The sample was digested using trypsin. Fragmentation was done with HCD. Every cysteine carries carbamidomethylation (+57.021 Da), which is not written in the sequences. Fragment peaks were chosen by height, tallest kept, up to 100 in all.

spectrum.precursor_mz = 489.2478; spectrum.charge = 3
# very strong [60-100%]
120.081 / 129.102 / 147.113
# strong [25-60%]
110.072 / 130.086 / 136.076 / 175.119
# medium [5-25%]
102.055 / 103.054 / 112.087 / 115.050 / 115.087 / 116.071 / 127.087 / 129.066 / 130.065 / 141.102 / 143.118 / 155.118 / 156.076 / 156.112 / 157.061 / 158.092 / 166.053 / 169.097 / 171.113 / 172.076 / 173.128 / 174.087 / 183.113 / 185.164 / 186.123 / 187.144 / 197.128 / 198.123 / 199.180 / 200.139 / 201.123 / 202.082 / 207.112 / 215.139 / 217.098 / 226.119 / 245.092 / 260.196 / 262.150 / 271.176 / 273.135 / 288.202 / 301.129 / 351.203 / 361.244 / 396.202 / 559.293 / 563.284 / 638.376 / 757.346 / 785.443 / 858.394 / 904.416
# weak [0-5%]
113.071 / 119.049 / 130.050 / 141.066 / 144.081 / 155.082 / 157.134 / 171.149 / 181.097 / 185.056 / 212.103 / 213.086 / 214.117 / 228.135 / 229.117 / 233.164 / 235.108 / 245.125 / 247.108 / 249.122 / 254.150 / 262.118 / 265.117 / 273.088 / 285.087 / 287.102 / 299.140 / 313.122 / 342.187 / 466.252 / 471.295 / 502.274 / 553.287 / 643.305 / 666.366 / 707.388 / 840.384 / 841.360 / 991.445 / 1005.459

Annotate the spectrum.
147.11 = y1 | 260.20 = y2 | 361.24 = y3 | 502.27 = y8^2 | 559.29 = y9^2 | 202.08 = b2 | 129.10 = y1-18 | 130.09 = y1-17 | 185.06 = b2-17 | 174.09 = a2 | 102.06 = imm. E | 112.09 = imm. R-17 | 120.08 = imm. F

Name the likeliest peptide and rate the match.
NSFNLEREDTIK, high

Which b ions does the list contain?
b2.

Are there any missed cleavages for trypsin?
1 missed: after R7.

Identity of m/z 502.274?
m/z 502.274, ion y8^2, the last 8 residues (LEREDTIK), charge 2+.